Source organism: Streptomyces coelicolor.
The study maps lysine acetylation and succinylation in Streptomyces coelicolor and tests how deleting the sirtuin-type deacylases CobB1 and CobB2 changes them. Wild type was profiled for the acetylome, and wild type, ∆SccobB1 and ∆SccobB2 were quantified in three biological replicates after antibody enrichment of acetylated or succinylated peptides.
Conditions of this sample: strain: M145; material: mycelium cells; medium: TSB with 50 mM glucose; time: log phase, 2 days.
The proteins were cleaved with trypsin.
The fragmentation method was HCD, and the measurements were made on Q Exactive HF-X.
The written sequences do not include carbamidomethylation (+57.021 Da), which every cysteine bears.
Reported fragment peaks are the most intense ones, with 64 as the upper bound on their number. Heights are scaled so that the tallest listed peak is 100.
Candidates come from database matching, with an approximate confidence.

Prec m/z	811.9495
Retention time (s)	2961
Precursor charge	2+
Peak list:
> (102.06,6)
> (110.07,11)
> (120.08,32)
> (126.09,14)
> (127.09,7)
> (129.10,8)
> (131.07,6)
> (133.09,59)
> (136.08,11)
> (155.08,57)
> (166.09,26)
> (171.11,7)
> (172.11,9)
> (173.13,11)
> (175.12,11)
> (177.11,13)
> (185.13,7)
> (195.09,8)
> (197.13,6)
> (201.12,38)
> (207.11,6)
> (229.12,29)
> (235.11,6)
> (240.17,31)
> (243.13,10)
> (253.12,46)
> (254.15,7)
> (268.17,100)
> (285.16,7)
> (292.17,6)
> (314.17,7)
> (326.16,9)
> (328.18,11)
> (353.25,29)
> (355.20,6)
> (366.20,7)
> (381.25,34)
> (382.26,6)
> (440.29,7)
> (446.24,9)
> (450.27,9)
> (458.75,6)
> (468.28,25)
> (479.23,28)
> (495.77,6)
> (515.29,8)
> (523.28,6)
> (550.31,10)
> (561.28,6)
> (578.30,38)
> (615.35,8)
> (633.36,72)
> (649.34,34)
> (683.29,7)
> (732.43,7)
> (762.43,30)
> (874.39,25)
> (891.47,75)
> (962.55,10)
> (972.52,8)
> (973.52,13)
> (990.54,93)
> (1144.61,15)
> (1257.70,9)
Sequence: GHNK(ac)VALEVPGLLSF, near certain, 99%
Modified residues: acetylation on K4; Elemental formula: C75H119N19O21; Theoretical neutral mass: 1621.8828 Da; Share of listed intensity explained: 77%; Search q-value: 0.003; Protein's organism: Streptomyces coelicolor; Measured neutral mass: 1621.884 Da; Termini: one end was not made by the enzyme; Residues the ladder does not order: G1-H2, N3-K4, P10-G11
Assignments: 268.17 [internal-PGL] | 990.54 [b9] | 891.47 [b8] | 633.36 [y6] | 155.08 [internal-PG] | 253.12 [y2] | 201.12 [internal-LS] | 578.30 [b5] | 381.25 [internal-PGLL] | 649.34 [b6] | 120.08 [imm. F] | 762.43 [b7] | 229.12 [internal-EV] | 479.23 [b4] | 166.09 [y1] | 468.28 [internal-PGLLS] | 1144.61 [b11] | 126.09 [imm. K(ac)-NH3] | 973.52 [b9-NH3] | 173.13 [internal-LS-CO] | 110.07 [imm. H] | 550.31 [a5] | 962.55 [a9] | 243.13 [internal-LE] | 1257.70 [b12] | 446.24 [b8(2+)] | 615.35 [y6-H2O] | 195.09 [b2] | 972.52 [b9-H2O] | 285.16 [internal-NK(ac)] | 732.43 [y7] | 254.15 [internal-VPG] | 314.17 [internal-ALE] | 127.09 [internal-PG-CO] | 185.13 [internal-AL] | 171.11 [internal-VA] | 366.20 [y3] | 495.77 [b9(2+)] | 102.06 [imm. E] | 235.11 [y2-H2O] | 561.28 [b5-NH3] | 197.13 [internal-VP]